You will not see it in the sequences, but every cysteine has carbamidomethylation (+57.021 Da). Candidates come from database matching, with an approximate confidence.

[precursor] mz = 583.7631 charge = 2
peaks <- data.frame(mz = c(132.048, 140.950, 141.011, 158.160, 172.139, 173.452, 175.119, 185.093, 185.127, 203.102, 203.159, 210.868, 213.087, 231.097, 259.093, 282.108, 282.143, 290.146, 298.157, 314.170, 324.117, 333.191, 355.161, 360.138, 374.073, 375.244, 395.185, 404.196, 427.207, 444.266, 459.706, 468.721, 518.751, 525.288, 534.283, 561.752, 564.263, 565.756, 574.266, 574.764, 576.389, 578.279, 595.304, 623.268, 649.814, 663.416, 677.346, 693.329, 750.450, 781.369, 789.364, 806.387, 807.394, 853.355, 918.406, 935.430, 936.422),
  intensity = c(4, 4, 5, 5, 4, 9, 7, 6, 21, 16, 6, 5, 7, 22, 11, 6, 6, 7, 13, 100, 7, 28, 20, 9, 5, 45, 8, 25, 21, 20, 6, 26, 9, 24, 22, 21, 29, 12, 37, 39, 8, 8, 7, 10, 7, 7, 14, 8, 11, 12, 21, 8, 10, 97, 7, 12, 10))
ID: TEEPDR(+10)DER(+10)
Assignment confidence: 0.98
Elemental formula: C32[13C]12H71N7[15N]8O21 | Calculated monoisotopic mass: 1165.5114 Da | Precursor mass error: +0.2 ppm | Bond coverage: 5 of 8 | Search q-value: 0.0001 | Order taken from the database: T1-E2, P4-D5, R6-D7
Identified fragments:
185.13  y1
314.17  y2
595.30  y4
298.16  y4++
807.39  y6
404.20  y6++
936.42  y7
468.72  y7++
231.10  b2
360.14  b3
853.36  b7
578.28  y4-NH3
789.36  y6-H2O
395.19  y6-H2O++
918.41  y7-H2O
459.71  y7-H2O++
213.09  b2-H2O
203.10  a2
574.76  precursor-H2O++
259.09  int. EE
282.14  int. DR(+10)
623.27  int. PDR(+10)DE

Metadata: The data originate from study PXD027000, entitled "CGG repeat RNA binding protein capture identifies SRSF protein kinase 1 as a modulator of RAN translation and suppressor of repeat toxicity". The analysed material came from Homo sapiens. Experimental condition: strain: HEK293T; material: cells; extract: FLAG pull-down of PP7-tagged RNA. Proteolytic enzyme: trypsin. Instrument: Orbitrap Fusion (fragmentation by HCD).